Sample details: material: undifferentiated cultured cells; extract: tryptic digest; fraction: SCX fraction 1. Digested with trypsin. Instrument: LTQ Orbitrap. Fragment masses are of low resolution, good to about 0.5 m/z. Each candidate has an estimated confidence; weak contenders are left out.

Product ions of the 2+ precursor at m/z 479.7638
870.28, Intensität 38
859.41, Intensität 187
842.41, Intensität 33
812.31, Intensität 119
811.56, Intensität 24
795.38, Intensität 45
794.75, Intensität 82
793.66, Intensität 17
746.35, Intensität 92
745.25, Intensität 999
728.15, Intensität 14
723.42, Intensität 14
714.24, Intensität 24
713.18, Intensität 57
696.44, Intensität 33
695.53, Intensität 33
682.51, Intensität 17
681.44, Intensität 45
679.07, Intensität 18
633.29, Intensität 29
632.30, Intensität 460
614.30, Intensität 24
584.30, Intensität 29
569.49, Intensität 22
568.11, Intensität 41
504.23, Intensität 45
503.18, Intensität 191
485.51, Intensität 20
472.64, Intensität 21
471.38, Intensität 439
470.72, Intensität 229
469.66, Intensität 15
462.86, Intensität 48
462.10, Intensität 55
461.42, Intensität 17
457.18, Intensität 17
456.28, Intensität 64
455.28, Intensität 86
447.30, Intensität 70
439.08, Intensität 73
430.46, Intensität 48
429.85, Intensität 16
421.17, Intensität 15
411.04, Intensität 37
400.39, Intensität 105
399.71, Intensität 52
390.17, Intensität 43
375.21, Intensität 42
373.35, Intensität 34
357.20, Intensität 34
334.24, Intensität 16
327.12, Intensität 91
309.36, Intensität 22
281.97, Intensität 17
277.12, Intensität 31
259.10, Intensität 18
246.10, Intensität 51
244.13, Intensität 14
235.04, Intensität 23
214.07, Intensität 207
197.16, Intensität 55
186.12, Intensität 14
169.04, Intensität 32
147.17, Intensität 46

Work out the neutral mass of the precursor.
957.513 Da [(m/z − 1.00728) × 2].

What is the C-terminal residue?
Lysine (K)

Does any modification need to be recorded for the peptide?
No, there is none to report.

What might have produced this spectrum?
VNLEQEVK, probability 99%

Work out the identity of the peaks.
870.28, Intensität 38 [unassigned]
859.41, Intensität 187 [y7]
842.41, Intensität 33 [y7-NH3]
812.31, Intensität 119 [b7]
811.56, Intensität 24 [unassigned]
795.38, Intensität 45 [b7-NH3]
794.75, Intensität 82 [unassigned]
793.66, Intensität 17 [unassigned]
746.35, Intensität 92 [y6 isotope]
745.25, Intensität 999 [y6]
728.15, Intensität 14 [unassigned]
723.42, Intensität 14 [unassigned]
714.24, Intensität 24 [b6 isotope]
713.18, Intensität 57 [b6]
696.44, Intensität 33 [unassigned]
695.53, Intensität 33 [unassigned]
682.51, Intensität 17 [unassigned]
681.44, Intensität 45 [unassigned]
679.07, Intensität 18 [unassigned]
633.29, Intensität 29 [y5 isotope]
632.30, Intensität 460 [y5]
614.30, Intensität 24 [y5-H2O]
584.30, Intensität 29 [b5]
569.49, Intensität 22 [unassigned]
568.11, Intensität 41 [unassigned]
504.23, Intensität 45 [y4 isotope]
503.18, Intensität 191 [y4]
485.51, Intensität 20 [unassigned]
472.64, Intensität 21 [unassigned]
471.38, Intensität 439 [unassigned]
470.72, Intensität 229 [precursor-H2O++]
469.66, Intensität 15 [unassigned]
462.86, Intensität 48 [unassigned]
462.10, Intensität 55 [unassigned]
461.42, Intensität 17 [unassigned]
457.18, Intensität 17 [unassigned]
456.28, Intensität 64 [unassigned]
455.28, Intensität 86 [unassigned]
447.30, Intensität 70 [unassigned]
439.08, Intensität 73 [b4-NH3]
430.46, Intensität 48 [unassigned]
429.85, Intensität 16 [unassigned]
421.17, Intensität 15 [unassigned]
411.04, Intensität 37 [unassigned]
400.39, Intensität 105 [unassigned]
399.71, Intensität 52 [unassigned]
390.17, Intensität 43 [unassigned]
375.21, Intensität 42 [y3]
373.35, Intensität 34 [unassigned]
357.20, Intensität 34 [y3-H2O]
334.24, Intensität 16 [unassigned]
327.12, Intensität 91 [b3]
309.36, Intensität 22 [unassigned]
281.97, Intensität 17 [unassigned]
277.12, Intensität 31 [unassigned]
259.10, Intensität 18 [unassigned]
246.10, Intensität 51 [y2]
244.13, Intensität 14 [unassigned]
235.04, Intensität 23 [unassigned]
214.07, Intensität 207 [b2]
197.16, Intensität 55 [b2-NH3]
186.12, Intensität 14 [unassigned]
169.04, Intensität 32 [unassigned]
147.17, Intensität 46 [y1]

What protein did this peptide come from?
C2 domain-containing protein (OsJ_24910, A3BLL8), residues 365 to 372; it is shared, with other genes numbering 1.

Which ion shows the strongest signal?
Ion: y6. m/z: 745.25. Corresponds to the last 6 residues (LEQEVK), charge 1+.

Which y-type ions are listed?
y1, y2, y3, y4, y5, y6 and y7.

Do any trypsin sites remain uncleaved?
Count: 0.